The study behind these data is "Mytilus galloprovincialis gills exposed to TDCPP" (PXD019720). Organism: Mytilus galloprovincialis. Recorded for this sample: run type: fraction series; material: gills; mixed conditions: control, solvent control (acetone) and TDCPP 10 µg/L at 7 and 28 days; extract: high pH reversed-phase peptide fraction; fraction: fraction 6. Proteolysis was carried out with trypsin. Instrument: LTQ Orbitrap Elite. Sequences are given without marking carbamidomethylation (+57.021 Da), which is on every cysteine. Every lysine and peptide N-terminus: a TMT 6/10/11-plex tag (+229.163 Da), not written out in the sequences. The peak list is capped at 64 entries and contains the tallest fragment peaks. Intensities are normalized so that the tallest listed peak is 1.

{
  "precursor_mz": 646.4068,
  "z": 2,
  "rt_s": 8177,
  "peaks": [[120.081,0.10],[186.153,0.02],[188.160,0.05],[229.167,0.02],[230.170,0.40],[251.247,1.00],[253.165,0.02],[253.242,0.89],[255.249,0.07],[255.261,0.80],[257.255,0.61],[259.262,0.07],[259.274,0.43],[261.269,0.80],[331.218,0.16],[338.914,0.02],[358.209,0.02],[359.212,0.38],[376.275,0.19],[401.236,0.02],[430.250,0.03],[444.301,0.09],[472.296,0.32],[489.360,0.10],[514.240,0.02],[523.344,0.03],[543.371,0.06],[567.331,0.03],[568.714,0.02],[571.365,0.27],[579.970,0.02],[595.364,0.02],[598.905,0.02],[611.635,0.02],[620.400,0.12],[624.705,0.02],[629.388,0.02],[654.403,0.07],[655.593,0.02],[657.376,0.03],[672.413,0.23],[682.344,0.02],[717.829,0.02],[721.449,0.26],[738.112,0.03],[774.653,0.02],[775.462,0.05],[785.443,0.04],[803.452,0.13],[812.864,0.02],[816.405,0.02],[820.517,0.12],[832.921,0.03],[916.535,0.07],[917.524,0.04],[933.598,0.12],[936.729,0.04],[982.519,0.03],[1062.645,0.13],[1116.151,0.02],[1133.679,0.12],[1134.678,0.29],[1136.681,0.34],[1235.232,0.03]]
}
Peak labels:
y1 +K 376.275
y2 +L 489.360
y3 +M 620.400
y4 +T 721.449
y5 +V 820.517
y6 +L 933.598
b1 +E 359.212
b2 +L 472.296
b3 +V 571.365
b4 +T 672.413
b5 +M 803.452
b6 +L 916.535
b4-H2O 654.403
b5-H2O 785.443
a1 331.218
a2 444.301
a3 543.371
a5 775.462
tag ion 230.170
Match: ELVTMLK [0.99]
PTMs: only the fixed ones
Formula: C53[13C]8H108N10[15N]2O15S
Monoisotopic mass: 1290.7987 Da
Error: +0.3 ppm
Share of listed intensity explained: 33%